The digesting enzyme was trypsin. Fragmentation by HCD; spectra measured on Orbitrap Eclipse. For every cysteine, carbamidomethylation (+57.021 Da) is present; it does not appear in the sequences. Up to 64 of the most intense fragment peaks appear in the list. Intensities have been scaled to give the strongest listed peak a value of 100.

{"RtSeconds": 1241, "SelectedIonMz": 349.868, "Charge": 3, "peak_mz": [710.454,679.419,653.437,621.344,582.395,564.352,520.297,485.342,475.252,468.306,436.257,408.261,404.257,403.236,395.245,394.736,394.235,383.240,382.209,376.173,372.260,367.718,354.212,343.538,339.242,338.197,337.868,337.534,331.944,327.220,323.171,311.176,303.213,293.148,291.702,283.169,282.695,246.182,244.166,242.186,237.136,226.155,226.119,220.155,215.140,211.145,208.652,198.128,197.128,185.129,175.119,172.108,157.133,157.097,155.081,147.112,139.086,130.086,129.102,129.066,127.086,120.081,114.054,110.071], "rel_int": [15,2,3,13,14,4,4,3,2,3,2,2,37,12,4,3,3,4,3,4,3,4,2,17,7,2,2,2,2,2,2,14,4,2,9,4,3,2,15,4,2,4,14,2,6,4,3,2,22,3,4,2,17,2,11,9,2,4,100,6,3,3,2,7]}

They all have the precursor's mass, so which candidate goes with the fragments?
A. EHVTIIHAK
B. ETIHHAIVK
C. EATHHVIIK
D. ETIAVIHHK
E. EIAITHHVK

Option E: EIAITHHVK.

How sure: high, 99%
Ions assigned:
H immonium 110.071
y1-H2O 129.102
y1-NH3 130.086
y1 147.112
a2 215.140
y2 246.182
y5(2+) 311.176
y6(2+) 367.718
y3 383.240
y7-H2O(2+) 394.235
y7(2+) 403.236
y4 520.297
y5 621.344
Another precursor seems to contribute: LKPGAPLKPK [z=3] - b2 242.186, y2 244.166, y3 372.260, y4 485.342, b6 564.352, y5 582.395, y7 710.454